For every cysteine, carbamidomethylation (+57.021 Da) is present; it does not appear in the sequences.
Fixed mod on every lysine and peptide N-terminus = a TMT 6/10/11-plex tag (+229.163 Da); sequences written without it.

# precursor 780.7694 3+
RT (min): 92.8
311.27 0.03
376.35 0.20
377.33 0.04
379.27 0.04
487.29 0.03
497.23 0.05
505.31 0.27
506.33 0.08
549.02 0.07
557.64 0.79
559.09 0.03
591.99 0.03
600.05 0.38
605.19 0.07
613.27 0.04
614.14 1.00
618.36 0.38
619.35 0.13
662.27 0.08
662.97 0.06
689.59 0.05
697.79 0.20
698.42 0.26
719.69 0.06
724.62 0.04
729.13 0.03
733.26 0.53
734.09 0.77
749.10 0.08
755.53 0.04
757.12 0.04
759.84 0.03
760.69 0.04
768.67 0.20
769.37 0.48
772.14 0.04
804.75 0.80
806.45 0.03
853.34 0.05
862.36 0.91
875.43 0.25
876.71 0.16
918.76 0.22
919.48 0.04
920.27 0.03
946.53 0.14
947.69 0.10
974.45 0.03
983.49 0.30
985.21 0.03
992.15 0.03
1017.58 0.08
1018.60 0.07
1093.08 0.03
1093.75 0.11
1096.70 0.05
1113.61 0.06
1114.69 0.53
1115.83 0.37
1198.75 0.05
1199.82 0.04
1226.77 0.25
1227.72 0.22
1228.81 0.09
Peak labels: 376.35: y1 +K, 505.31: y2 +E, 618.36: y3 +L, 875.43: y6 +AAD, 946.53: y7 +A, 1017.58: y8 +A, 1114.69: y9 +P, 379.27: b4(2+), 1113.61: b8, 1226.77: b9 +L, 662.27: b10(2+) +P, 697.79: b11(2+) +A, 769.37: b13(2+) +AA, 862.36: b15(2+) +AD, 918.76: b16(2+) +L, 983.49: b17(2+) +E, 497.23: b2-H2O, 557.64: y9(2+) or b8(2+), 614.14: b9(2+) or y10(2+), 733.26: y4 or b12(2+), 804.75: b14(2+) or y5, 377.33: y1 13C, 506.33: y2 13C, 619.35: y3 13C, 947.69: y7 13C, 1018.60: y8 13C, 1115.83: y9 13C
Sequence: ERLENAGNLPAAAADLEK
P(correct): 99%
PTMs: only the fixed ones | Molecular formula: C95[13C]8H172N26[15N]2O33 | Monoisotopic mass: 2339.2851 Da | Bond coverage: 10 of 17 | From protein: Highly reducing polyketide synthase sdnO (PAPYR_8743, A0ABQ8UFG9) | Location: 2861-2878 | Protein's organism: Paratrimastix pyriformis

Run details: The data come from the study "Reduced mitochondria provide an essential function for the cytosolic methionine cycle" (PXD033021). Organism of origin: Paratrimastix pyriformis. The digest was prepared with trypsin. The instrument in this experiment was Orbitrap Fusion; ions were fragmented by CID. Fragment m/z values are accurate only to about 0.5.